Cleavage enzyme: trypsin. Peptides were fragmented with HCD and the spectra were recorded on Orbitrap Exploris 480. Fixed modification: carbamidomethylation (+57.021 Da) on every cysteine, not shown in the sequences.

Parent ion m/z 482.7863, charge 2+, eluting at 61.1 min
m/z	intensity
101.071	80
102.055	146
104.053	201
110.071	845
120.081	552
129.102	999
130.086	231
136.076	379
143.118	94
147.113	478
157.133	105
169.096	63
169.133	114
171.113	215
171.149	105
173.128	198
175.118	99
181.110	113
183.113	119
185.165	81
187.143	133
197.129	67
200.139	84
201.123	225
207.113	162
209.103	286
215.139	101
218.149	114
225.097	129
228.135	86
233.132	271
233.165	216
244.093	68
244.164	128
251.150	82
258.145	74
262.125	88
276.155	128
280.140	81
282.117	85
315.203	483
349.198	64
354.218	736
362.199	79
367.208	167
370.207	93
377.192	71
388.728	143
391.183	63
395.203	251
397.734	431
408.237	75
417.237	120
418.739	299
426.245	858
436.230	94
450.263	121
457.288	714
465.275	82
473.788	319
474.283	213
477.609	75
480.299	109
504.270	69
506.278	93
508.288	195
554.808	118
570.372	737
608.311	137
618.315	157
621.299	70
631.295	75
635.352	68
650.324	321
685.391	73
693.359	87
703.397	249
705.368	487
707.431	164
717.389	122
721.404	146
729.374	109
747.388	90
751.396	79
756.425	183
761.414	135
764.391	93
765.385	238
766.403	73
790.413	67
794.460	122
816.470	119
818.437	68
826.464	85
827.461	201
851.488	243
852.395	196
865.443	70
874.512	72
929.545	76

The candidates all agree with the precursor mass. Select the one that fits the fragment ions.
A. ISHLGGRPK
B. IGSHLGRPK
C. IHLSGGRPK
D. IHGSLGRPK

B

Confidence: 0.99
Peaks accounted for: y1+ at 147.113 | y2+ at 244.164 | y4+ at 457.288 | y5+ at 570.372 | y6+ at 707.431 | y6++ at 354.218 | y7+ at 794.460 | y7++ at 397.734 | y8+ at 851.488 | y8++ at 426.245 | b2+ at 171.113 | b3+ at 258.145 | b4+ at 395.203 | b5+ at 508.288 | b7+ at 721.404 | y1-H2O+ at 129.102 | y1-NH3+ at 130.086 | y7-H2O++ at 388.728 | y8-H2O++ at 417.237 | b4-H2O+ at 377.192 | b7-H2O+ at 703.397 | a2+ at 143.118 | a4+ at 367.208 | internal SH at 225.097 | internal HL at 251.150 | internal GSH at 282.117 | H immonium at 110.071